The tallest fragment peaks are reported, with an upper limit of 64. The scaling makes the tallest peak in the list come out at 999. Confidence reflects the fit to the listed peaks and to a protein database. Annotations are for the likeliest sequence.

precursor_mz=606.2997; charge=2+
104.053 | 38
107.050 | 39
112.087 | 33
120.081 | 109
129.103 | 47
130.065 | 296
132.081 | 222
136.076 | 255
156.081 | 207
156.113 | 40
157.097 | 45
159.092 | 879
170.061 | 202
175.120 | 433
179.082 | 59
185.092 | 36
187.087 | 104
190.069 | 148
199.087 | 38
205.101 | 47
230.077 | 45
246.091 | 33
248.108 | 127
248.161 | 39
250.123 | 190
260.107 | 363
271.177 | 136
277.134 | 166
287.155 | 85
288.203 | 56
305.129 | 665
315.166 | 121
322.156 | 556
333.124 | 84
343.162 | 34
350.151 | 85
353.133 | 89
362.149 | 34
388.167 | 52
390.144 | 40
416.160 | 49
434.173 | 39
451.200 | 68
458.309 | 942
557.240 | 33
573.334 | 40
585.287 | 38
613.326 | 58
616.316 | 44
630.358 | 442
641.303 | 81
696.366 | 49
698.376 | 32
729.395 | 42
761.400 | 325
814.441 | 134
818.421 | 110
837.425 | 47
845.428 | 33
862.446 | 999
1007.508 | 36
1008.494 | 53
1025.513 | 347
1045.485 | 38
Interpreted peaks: 104.053 (imm. M); 112.087 (imm. R-NH3); 136.076 (imm. Y); 159.092 (imm. W); 175.120 (y1); 230.077 (int(GDG)); 271.177 (y2-NH3); 288.203 (y2); 322.156 (a2); 343.162 (int(GDGL)); 350.151 (b2); 451.200 (b3); 458.309 (y4); 573.334 (y5); 613.326 (y6-NH3); 630.358 (y6); 761.400 (y7); 845.428 (y8-NH3); 862.446 (y8); 1007.508 (y9-H2O); 1008.494 (y9-NH3); 1025.513 (y9)
Match: WYTMGDGLLR
Posterior probability: 99%
Formula: C55H82N14O15S; Explained intensity: 57%; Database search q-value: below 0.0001; From protein: Proline--tRNA ligase (proS, A0AA87NRP9); Neutral mass: 1210.585 Da; Stretches of unproven order: G7-L8
Likely co-fragmented peptide: AFVGHEPVVALLSYSTK (3+), giving 248.161 (y2); 585.287 (y5); 641.303 (b6); 698.376 (y6); 837.425 (b8)

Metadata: Sample details: material: cell pellet. Enzymatic digestion was performed using trypsin. Tandem mass spectra were obtained on Q Exactive.